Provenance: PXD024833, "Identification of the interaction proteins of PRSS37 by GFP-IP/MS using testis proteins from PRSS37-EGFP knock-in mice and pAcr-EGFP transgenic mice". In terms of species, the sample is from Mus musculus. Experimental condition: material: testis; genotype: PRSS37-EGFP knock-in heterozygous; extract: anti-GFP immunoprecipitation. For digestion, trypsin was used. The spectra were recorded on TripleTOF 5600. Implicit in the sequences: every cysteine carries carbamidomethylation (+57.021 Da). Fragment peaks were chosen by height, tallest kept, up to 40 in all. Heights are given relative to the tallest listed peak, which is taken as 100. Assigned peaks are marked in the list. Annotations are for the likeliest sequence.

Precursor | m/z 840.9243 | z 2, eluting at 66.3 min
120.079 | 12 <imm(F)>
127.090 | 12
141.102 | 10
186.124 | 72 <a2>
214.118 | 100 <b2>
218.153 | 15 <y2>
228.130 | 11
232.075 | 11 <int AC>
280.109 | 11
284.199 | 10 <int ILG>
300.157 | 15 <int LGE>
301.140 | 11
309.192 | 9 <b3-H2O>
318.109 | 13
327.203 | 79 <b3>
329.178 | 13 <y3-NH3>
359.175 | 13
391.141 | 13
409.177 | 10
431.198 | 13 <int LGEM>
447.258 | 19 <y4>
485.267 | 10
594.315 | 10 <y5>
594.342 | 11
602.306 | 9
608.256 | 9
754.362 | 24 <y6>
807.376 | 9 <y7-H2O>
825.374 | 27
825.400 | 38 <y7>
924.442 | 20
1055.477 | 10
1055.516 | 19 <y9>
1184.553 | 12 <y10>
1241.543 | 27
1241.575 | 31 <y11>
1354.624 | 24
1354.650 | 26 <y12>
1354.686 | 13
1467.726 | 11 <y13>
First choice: NVILGEMVACFTQAK
Confidence in the match: 0.99
Competing matches: n/a
Molecular formula: C73H121N19O22S2
Monoisotopic mass: 1679.8375 Da
Error: -2.1 ppm
Share of listed intensity explained: 68%
Cleavages seen: 10 of 14
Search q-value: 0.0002
Precursor neutral mass: 1679.834 Da
Residues the ladder does not order: N1-V2, M7-V8, T12-Q13, A14-K15